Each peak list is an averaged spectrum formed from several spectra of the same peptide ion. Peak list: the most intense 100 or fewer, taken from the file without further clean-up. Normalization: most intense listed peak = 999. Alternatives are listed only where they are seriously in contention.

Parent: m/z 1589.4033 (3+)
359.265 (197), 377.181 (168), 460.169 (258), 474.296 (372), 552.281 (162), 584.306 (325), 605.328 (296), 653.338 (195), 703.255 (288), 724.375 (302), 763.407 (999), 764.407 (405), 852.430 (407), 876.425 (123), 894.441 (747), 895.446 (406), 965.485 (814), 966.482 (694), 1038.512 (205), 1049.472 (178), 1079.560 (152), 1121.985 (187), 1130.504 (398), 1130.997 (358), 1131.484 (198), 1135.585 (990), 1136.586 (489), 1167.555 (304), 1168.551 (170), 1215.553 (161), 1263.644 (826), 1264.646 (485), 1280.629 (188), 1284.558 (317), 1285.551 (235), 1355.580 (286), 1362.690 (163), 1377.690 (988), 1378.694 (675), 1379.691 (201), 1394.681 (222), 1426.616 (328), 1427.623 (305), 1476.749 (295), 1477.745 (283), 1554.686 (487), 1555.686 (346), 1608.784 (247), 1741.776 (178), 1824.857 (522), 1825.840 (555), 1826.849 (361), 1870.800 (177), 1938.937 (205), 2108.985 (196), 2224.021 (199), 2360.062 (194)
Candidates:
1. DQSQEDPREAQAAQWELNYVALDGNIGC[+57.0215]MVNGAGLAMGTMDIVK (confidence 0.90)
Modifications: carbamidomethylation on C28
Molecular formula: C200H317N57O70S4
Monoisotopic mass: 4765.1881 Da
Matched intensity: 81%
Source protein: Succinate--CoA ligase [ADP-forming] subunit beta (sucC, P0A836)
Protein positions: 234-277
Species: Escherichia coli
Order not shown by the fragments: D1-D6, P7-Q11, W15-Y19, V20-A21, G24-I26, G27-M29, G32-A33, G34-L35, G38-T39, I42-K44
Interpreted peaks:
- 359.265: y3
- 377.181: internal-NYV
- 460.169: internal-SQED
- 474.296: y4
- 605.328: y5
- 653.338: internal-PREAQA
- 703.255: b6
- 763.407: y7
- 764.407: y7 isotope
- 876.425: y8-18
- 894.441: y8
- 895.446: y8 isotope
- 965.485: y9
- 966.482: y9 isotope
- 1121.985: b19-17^2
- 1130.504: b19^2
- 1130.997: b19^2 isotope
- 1131.484: b19^2 2nd isotope
- 1135.585: y11
- 1136.586: y11 isotope
- 1215.553: b21^2
- 1263.644: y13
- 1264.646: y13 isotope
- 1284.558: b11
- 1285.551: b11 isotope
- 1355.580: b12
- 1377.690: y14
- 1378.694: y14 isotope
- 1379.691: y14 2nd isotope
- 1426.616: b13
- 1427.623: b13 isotope
- 1476.749: y15
- 1477.745: y15 isotope
- 1554.686: b14
- 1555.686: b14 isotope
- 1824.857: y18
- 1825.840: y18 isotope
- 1826.849: y18 2nd isotope
- 2108.985: y21
- 2224.021: y22

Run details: Biological source: Escherichia coli. Spectra were acquired by HCD fragmentation.